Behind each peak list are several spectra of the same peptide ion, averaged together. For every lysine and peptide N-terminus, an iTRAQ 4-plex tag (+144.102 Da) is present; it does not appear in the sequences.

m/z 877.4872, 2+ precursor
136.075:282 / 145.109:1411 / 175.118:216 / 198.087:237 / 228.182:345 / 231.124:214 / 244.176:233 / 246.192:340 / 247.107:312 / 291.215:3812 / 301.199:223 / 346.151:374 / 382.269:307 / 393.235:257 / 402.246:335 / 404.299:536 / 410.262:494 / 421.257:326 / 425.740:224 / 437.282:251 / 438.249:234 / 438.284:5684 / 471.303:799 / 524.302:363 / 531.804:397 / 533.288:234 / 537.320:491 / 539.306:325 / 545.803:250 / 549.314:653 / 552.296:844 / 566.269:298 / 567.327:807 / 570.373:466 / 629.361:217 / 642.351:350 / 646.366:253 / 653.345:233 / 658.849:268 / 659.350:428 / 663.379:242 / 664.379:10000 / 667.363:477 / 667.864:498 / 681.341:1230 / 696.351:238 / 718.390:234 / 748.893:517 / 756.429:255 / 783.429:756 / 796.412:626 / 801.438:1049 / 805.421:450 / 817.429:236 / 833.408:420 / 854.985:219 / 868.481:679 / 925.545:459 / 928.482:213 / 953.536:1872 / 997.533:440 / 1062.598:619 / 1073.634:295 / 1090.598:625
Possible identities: {"IYMEKHPEFK": "99%"}
Mods: only the fixed ones
Chemical formula: C74[13C]9H128N17[15N]3O19S
Explained intensity: 79%
Cleavages seen: 9 of 9
Taxon: Plasmodium falciparum
Fragment annotation:
immonium Y	136.075
cleaved tag	145.109
y1	291.215
int(KH-CO)	382.269
int(EK)	402.246
int(KH)	410.262
b2	421.257
y2	438.284
a3	524.302
int(MEK)	533.288
y6 2+	537.320
int(EKH)	539.306
b6 2+	545.803
y3-H2O	549.314
b3	552.296
y3	567.327
y4-H2O	646.366
a4	653.345
b8 2+	658.849
b8 2+ 13C	659.350
y4	664.379
y8 2+	667.363
y8 2+ 13C	667.864
b4	681.341
int(YMEK)	696.351
y9 2+	748.893
y5-H2O	783.429
y5	801.438
precursor-H2O 2+	868.481
a5	925.545
b5	953.536
a6	1062.598
y6	1073.634
b6	1090.598

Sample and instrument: Sample: Plasmodium falciparum. The experiment used HCD for fragmentation.